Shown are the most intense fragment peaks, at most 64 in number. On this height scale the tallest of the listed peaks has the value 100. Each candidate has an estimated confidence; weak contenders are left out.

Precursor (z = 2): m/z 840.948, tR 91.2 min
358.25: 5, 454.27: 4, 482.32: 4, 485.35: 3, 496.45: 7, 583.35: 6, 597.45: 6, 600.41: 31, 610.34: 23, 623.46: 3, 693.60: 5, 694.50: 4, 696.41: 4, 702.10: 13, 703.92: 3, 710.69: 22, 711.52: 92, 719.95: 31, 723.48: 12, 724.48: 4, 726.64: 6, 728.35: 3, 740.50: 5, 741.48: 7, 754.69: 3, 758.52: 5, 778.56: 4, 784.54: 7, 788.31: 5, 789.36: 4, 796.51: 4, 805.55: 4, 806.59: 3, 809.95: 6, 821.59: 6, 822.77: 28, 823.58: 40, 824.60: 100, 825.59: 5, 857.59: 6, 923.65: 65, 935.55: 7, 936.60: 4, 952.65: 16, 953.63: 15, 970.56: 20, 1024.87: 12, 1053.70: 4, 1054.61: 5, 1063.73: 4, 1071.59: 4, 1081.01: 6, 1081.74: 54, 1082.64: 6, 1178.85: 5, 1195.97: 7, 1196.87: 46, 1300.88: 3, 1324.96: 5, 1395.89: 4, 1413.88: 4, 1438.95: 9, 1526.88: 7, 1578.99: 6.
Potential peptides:
1) LENQDGTVITNDILK(+8.01)	0.99
Explained intensity: 70%
Cleavages seen: 13 of 14
From protein: thioredoxin-dependent peroxiredoxin (NWMN_1755, A0A0H3K9A6)
Neutral mass: 1679.881 Da
Peak identities: b4 at 485.35 | y4 at 496.45 | b5-NH3 at 583.35 | b5 at 600.41 | y5 at 610.34 | y6-H2O at 693.60 | y6 at 711.52 | y13++ at 719.95 | b7-H2O at 740.50 | b7-NH3 at 741.48 | b7 at 758.52 | y14++ at 784.54 | y7 at 824.60 | y7 isotope at 825.59 | b8 at 857.59 | y8 at 923.65 | b9-H2O at 952.65 | b9 at 970.56 | y9 at 1024.87 | b10-H2O at 1053.70 | b10-NH3 at 1054.61 | y10-H2O at 1063.73 | b10 at 1071.59 | y10 at 1081.74 | y10 isotope at 1082.64 | y11 at 1196.87 | y12 at 1324.96 | b13-H2O at 1395.89 | b13 at 1413.88 | y13 at 1438.95 | b14 at 1526.88

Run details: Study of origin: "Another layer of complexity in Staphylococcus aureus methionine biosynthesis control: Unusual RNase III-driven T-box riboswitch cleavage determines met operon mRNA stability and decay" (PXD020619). Species of origin: Staphylococcus aureus subsp. aureus str. Newman. The enzyme used for digestion was trypsin. How were the ions fragmented? By CID. Expect fragment mass errors of up to 0.5 m/z.